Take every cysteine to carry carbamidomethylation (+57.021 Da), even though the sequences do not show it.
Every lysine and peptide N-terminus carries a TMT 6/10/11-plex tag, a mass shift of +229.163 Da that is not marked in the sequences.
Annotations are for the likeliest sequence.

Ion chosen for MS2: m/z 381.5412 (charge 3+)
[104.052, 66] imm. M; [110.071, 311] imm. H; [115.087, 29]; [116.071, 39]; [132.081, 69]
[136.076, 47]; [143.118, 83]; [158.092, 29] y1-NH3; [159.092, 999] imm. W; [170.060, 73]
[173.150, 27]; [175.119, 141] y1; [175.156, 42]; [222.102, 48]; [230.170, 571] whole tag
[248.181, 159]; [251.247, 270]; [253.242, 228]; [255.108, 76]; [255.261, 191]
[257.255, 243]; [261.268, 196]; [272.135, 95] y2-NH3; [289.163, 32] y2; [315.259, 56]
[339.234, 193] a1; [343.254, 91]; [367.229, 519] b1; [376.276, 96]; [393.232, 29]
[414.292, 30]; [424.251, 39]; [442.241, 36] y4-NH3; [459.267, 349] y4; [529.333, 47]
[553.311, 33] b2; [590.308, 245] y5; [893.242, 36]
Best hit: HWMGLNR
Probability: 95%
Other possibilities: none in contention
Bond coverage: 5 of 6; Source protein: Microtubule-associated protein 1 (MGAL_10B001951, A0A8B6FCP0); Order taken from the database: G4-L5

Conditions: The origin of the sample is Mytilus galloprovincialis. Gill proteins extracted in urea/thiourea/CHAPS, pooled (4 gills), acetone-precipitated, reduced, alkylated, trypsin-digested, TMT6plex-labelled, high-pH reversed-phase fractionated (8 fractions); nanoLC-MS/MS on an LTQ Orbitrap Elite. Sample details: run type: fraction series; material: gills; mixed conditions: control, solvent control (acetone) and TDCPP 10 µg/L at 7 and 28 days; extract: high pH reversed-phase peptide fraction; fraction: fraction 8. Digestion was done with trypsin. Data acquired on LTQ Orbitrap Elite.